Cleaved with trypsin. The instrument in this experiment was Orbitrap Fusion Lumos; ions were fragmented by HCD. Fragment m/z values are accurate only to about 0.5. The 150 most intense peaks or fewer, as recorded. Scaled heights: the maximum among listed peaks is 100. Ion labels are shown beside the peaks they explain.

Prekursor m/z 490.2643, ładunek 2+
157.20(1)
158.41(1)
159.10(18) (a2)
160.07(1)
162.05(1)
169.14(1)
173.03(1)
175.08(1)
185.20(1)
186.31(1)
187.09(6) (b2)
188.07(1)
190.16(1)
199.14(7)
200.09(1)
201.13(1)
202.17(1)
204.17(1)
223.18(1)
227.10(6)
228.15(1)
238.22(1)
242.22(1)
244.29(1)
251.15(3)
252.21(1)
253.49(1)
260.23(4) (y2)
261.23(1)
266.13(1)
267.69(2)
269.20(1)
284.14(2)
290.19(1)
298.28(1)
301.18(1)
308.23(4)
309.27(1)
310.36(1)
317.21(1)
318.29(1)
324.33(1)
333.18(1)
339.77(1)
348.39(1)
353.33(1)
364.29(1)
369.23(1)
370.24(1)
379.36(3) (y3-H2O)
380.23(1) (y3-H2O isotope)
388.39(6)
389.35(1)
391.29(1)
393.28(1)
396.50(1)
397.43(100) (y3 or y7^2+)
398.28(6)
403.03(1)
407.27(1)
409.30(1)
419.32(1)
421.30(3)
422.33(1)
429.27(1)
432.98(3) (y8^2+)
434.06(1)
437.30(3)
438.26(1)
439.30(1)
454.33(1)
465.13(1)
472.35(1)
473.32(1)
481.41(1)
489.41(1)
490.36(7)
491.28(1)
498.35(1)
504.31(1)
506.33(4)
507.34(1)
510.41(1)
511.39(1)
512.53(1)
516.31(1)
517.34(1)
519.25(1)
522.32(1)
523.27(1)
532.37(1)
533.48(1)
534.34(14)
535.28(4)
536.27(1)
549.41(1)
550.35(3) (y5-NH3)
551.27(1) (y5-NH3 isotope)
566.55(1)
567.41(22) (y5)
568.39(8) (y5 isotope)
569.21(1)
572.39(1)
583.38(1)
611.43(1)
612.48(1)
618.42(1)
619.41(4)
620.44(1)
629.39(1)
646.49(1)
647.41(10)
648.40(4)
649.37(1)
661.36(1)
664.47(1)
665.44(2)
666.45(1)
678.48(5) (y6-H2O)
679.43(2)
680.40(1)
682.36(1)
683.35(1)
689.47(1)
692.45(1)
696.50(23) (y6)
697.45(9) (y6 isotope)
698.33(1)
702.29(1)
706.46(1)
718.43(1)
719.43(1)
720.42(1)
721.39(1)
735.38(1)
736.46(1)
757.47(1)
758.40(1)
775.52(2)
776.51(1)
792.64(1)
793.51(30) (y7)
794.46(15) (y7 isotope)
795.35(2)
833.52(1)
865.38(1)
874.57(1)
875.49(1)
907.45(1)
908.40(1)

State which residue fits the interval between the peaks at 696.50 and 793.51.
A gap of 97.01 fits proline (P), residue mass 97.05.

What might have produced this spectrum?
DAPEGLHIK
Reliability: 99%

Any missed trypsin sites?
No missed cleavages.

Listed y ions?
y2, y5, y6, y7 and y8.